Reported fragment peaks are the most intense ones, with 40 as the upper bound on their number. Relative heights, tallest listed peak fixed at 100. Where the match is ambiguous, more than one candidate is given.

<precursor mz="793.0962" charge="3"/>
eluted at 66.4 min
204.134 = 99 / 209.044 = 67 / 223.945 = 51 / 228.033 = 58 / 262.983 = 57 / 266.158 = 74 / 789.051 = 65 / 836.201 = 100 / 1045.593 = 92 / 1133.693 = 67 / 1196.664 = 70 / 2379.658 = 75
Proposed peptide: HKTLGVEGVQFHPESILTTVGK (low)
Observed mass: 2376.267 Da
Annotated peaks: 204.134 (y2) | 266.158 (b2) | 1196.664 (b11)

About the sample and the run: In terms of species, the sample is from Nitrospira moscoviensis. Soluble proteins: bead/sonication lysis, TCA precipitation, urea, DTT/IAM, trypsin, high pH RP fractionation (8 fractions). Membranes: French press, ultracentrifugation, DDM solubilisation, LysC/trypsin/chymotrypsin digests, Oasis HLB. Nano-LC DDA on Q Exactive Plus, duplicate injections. For digestion, trypsin was used.